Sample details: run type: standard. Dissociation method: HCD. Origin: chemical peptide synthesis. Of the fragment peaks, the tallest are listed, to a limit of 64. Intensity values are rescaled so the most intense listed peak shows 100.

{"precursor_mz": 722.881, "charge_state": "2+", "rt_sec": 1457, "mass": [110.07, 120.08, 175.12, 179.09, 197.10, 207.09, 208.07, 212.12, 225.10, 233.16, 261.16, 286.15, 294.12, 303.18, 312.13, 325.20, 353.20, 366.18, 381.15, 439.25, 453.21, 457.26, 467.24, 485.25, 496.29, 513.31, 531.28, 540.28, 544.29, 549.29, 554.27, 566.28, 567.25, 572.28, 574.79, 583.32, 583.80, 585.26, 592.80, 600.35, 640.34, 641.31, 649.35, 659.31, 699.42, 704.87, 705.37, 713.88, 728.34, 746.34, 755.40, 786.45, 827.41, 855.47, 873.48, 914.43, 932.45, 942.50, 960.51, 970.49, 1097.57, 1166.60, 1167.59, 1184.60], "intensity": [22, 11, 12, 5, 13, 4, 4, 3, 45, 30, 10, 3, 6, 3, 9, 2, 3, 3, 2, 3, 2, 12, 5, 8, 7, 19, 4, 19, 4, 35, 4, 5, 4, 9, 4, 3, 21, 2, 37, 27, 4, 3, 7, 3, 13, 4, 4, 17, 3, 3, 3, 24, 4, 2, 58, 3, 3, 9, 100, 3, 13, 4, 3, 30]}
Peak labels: y1+ = 175.12 | y2+ = 303.18 | y4+ = 513.31 | y5+ = 600.35 | y6+ = 699.42 | y7+ = 786.45 | y8+ = 873.48 | y9+ = 960.51 | y10+ = 1097.57 | y10++ = 549.29 | y11+ = 1184.60 | y11++ = 592.80 | y12++ = 649.35 | b2+ = 261.16 | b4+ = 485.25 | b5+ = 572.28 | b6+ = 659.31 | b7+ = 746.34 | b9+ = 932.45 | y2-NH3+ = 286.15 | y4-NH3+ = 496.29 | y5-NH3+ = 583.32 | y8-H2O+ = 855.47 | y9-H2O+ = 942.50 | y10-H2O++ = 540.28 | y11-H2O+ = 1166.60 | y11-NH3+ = 1167.59 | y11-H2O++ = 583.80 | y12-H2O++ = 640.34 | b4-H2O+ = 467.24 | b5-H2O+ = 554.27 | b6-H2O+ = 641.31 | b7-H2O+ = 728.34 | b8-H2O+ = 827.41 | b9-H2O+ = 914.43 | a2+ = 233.16 | a4+ = 457.26 | a5+ = 544.29 | precursor-H2O++ = 713.88 | SH-CO internal = 197.10 | SH-H2O internal = 207.09 | SH internal = 225.10 | SHS-H2O internal = 294.12 | SHS internal = 312.13 | imm. H = 110.07 | imm. F = 120.08
Rank 1: FISHSSSVSPLQR - very strong, 99%
Elemental formula: C63H101N19O20
Intensity explained: 92%
Bond coverage: 11 of 12
Stretches of unproven order: P10-L11